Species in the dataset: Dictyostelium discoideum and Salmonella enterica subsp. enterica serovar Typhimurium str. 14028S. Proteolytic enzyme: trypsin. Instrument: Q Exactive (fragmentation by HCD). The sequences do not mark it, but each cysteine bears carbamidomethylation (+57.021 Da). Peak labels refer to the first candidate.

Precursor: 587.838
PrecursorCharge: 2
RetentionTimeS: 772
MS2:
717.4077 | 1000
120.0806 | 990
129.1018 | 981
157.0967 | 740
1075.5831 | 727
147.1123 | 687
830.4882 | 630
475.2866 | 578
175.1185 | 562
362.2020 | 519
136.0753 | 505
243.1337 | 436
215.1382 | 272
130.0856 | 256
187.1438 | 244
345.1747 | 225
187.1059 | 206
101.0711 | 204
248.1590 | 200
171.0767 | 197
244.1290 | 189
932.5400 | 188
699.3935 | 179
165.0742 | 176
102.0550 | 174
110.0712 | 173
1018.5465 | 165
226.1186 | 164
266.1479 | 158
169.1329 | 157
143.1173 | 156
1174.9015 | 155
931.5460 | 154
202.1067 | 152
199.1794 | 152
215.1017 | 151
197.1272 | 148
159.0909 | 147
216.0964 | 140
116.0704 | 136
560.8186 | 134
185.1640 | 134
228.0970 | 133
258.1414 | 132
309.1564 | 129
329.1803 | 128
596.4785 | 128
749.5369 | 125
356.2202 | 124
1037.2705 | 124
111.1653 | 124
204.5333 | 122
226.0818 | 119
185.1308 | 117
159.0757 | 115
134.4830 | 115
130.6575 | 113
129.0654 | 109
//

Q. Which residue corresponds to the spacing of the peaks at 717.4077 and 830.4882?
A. The peaks are 113.0805 apart, matching leucine or isoleucine (L/I) with residue mass 113.0841.

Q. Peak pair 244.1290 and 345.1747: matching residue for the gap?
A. A difference of 101.0457 is observed; it matches threonine (T), residue mass 101.0477.

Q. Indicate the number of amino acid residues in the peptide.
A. Number of residues: 11.

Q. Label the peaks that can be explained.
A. y6 (717.4077) | a2 (129.1018) | b2 (157.0967) | y10 (1075.5831) | y1 (147.1123) | y7 (830.4882) | y4 (475.2866) | y3 (362.2020) | internal LE (243.1337) | internal TL (215.1382) | y1-NH3 (130.0856) | internal TL-CO (187.1438) | b4 (345.1747) | y2 (248.1590) | b3 (244.1290) | y6-H2O (699.3935) | Imm-E (102.0550) | b3-H2O (226.1186) | y8 (931.5460) | internal TL-H2O (197.1272) | internal NT (216.0964) | internal LNT (329.1803)

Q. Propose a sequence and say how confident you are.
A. VGSTLELLNTK
How sure: 0.99

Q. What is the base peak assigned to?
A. m/z 717.4077 = y6; the last 6 residues (ELLNTK), charge 1+.

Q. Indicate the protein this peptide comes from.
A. Uncharacterized protein (DDB_G0279985, Q54W02, Dictyostelium discoideum), residues 609 to 619.

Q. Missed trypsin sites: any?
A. No missed sites.